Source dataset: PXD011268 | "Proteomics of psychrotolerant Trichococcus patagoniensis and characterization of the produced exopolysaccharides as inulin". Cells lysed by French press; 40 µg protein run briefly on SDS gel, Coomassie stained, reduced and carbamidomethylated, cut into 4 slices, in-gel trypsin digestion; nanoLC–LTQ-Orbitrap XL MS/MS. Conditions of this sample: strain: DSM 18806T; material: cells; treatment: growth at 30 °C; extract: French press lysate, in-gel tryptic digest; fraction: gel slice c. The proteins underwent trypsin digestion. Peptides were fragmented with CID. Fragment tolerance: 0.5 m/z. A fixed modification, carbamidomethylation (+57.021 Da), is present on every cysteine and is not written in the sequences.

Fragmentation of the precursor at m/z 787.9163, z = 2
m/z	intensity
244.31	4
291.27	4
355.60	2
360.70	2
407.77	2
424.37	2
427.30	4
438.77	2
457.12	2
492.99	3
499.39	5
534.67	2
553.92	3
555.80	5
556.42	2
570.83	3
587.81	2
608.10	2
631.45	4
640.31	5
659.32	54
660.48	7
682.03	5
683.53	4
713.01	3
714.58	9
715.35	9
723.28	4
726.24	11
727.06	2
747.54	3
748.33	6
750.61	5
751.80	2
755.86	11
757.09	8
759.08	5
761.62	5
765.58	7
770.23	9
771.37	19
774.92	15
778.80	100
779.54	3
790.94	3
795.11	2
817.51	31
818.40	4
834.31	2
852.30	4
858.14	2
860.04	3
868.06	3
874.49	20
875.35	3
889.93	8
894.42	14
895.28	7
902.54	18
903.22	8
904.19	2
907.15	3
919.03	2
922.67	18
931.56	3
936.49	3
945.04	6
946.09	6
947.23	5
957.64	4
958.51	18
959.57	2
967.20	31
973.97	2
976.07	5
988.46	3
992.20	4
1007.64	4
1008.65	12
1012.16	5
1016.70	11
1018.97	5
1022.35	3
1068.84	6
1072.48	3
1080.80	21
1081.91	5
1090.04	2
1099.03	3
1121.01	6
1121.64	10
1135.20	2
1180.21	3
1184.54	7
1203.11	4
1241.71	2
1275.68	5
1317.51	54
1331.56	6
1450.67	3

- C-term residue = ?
  Lysine (K)

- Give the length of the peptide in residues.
  12 residues.

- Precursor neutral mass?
  1573.818 Da, from (m/z − 1.00728) × 2.

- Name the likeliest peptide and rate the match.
  EQPVYYLFYKPK
Confidence: almost certain

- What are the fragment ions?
  precursor-H2O(2+) 778.80, y10(2+) 659.32, y10 1317.51, y7 958.51, y8 1121.64, b10 1331.56, y2 244.31, y7 13C 959.57

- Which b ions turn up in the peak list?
  b10.